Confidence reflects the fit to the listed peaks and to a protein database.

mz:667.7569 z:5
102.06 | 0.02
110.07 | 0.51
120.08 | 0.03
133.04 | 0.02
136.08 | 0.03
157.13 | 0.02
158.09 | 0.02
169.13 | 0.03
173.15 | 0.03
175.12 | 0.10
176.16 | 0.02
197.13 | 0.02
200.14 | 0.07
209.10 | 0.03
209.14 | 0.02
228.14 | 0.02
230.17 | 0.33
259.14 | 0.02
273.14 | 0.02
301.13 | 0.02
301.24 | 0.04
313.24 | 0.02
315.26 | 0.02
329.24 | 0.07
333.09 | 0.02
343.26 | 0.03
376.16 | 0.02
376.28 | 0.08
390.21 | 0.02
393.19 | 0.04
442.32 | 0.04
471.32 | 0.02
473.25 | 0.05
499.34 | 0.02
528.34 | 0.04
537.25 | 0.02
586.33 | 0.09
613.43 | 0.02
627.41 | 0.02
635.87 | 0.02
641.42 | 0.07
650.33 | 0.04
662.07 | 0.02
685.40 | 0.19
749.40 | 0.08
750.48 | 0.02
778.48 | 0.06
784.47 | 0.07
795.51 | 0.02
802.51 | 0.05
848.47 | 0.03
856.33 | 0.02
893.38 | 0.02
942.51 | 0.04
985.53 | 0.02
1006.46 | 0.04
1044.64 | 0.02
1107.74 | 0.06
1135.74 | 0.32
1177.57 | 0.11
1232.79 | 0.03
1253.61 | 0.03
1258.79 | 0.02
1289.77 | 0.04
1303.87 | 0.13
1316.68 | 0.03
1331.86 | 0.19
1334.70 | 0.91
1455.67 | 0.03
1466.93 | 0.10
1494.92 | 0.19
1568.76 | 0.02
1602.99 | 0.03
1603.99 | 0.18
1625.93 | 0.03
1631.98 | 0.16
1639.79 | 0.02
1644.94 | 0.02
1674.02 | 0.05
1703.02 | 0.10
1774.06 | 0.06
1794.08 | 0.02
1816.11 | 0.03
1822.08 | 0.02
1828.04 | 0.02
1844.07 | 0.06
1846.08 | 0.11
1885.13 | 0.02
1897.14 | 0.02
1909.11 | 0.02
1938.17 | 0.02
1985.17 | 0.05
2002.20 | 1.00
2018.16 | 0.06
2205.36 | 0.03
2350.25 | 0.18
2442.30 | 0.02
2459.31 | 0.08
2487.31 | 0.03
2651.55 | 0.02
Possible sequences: {"(tmt)-LQGLHK(tmt)PVYHALSDC(cam)GDHVVIM(ox)NTR": "99%"}
Monoisotopic mass: 3333.7480 Da; Mass error: +0.0 ppm; Share of listed intensity explained: 53%; Backbone bonds with an ion: 20 of 24; Taxon: Homo sapiens; Stretches of unproven order: S13-D14, C15-D17, N23-T24
Annotated peaks:
110.07,imm H
133.04,imm C(cam)
136.08,imm Y
158.09,y1-NH3
169.13,PV-CO internal
175.12,y1
197.13,PV internal
209.10,HA internal
230.17,cleaved tag
259.14,y2-NH3
273.14,YH-CO internal
301.13,YH internal
315.26,a1
333.09,DC(cam)G internal
343.26,b1
390.21,y3
471.32,b2
473.25,y4-CH4SO
528.34,b3
537.25,y4
586.33,y5-CH4SO
613.43,a4
641.42,b4
650.33,y5
685.40,y6-CH4SO
749.40,y6
750.48,a5
778.48,b5
784.47,y7-CH4SO
848.47,y7
985.53,y8
1107.74,a6
1135.74,b6
1232.79,b7
1253.61,y11-CH4SO
1303.87,a8
1331.86,b8
1455.67,y13-CH4SO
1466.93,a9
1494.92,b9
1568.76,y14-CH4SO
1603.99,a10
1631.98,b10
1639.79,y15-CH4SO
1703.02,b11
1816.11,b12
1885.13,b13-H2O
2018.16,b14
2350.25,b17
2459.31,a18
2487.31,b18

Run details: Biological source: Homo sapiens. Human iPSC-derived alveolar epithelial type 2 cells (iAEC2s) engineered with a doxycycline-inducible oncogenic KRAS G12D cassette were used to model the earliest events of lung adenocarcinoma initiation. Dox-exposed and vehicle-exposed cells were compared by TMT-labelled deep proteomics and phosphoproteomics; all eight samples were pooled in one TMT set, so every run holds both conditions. Proteins were subjected to digestion with trypsin. MS instrument: Q Exactive HF-X. Fragment m/z values are singly charged equivalents where a charge could be assigned, and as recorded otherwise.